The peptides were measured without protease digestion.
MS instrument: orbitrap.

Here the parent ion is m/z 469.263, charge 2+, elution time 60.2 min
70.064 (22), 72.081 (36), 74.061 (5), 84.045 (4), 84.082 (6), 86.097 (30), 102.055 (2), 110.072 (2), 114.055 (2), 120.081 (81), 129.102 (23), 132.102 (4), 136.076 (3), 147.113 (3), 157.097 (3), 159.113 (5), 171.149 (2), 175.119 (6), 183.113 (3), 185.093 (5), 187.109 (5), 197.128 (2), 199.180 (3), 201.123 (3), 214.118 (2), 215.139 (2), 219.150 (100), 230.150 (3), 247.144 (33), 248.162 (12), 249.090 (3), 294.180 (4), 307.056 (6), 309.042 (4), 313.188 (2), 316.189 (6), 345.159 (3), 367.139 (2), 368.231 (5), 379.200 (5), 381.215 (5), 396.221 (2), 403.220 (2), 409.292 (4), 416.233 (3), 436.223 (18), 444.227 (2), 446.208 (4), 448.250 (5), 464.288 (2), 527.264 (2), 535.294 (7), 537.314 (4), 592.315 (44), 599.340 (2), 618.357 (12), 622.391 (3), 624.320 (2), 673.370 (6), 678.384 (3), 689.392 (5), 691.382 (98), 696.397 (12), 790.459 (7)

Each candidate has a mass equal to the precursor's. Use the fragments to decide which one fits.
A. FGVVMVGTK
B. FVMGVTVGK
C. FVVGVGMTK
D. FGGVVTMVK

Best fit: C
The b and y ions that match come to 4 for A, 4 for B, 9 for C and 2 for D.

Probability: 99%
Fragment annotation: 147.11 = y1 | 248.16 = y2 | 379.20 = y3 | 436.22 = y4 | 535.29 = y5 | 592.32 = y6 | 691.38 = y7 | 790.46 = y8 | 247.14 = b2 | 129.10 = y1-H2O | 230.15 = y2-H2O | 673.37 = y7-H2O | 219.15 = a2 | 157.10 = int. VG | 214.12 = int. GVG | 313.19 = int. VGVG | 345.16 = int. GVGM | 72.08 = Imm-V | 74.06 = Imm-T | 84.08 = Imm-K-NH3 | 120.08 = Imm-F